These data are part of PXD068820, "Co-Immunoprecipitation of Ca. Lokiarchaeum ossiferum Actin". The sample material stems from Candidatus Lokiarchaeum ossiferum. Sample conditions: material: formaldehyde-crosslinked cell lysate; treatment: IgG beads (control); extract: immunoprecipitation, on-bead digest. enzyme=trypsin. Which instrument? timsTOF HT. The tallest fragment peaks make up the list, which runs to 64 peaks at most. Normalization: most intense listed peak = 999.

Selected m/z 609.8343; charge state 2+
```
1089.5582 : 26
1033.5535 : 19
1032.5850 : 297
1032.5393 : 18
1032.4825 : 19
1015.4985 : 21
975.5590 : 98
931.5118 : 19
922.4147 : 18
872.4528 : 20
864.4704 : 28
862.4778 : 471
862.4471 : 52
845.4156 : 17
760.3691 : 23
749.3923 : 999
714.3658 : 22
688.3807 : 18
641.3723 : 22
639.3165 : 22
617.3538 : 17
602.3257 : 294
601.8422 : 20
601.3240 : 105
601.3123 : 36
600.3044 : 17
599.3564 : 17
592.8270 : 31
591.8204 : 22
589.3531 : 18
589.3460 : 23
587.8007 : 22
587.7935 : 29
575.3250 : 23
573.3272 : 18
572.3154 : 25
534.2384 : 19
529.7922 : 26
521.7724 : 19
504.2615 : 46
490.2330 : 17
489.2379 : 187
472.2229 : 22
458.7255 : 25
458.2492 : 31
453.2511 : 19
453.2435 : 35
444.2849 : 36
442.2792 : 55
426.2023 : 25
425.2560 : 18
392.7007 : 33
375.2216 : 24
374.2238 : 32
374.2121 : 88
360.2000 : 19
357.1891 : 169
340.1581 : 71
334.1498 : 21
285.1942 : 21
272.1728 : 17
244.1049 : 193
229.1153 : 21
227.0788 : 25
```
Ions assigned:
m/z 374.2121: y4
m/z 489.2379: y5 +D
m/z 602.3257: y6 +I
m/z 749.3923: y7 +F
m/z 862.4778: y8 +I
m/z 975.5590: y9 +L
m/z 1032.5850: y10 +G
m/z 244.1049: b2 +WG
m/z 357.1891: b3 +L
m/z 617.3538: b5 +IF
m/z 472.2229: y5-NH3
m/z 589.3460: a5
m/z 601.3240: prec-NH3(2+)
m/z 229.1153: int. ID
Best hit: WGLIFIDAGAR, probability 0.99
Mods: none | Chemical formula: C58H87N15O14 | Calculated monoisotopic mass: 1217.6557 Da | Precursor error: -1.3 ppm | Intensity explained: 70% | Organism: Candidatus Lokiarchaeum | Measured neutral mass: 1217.654 Da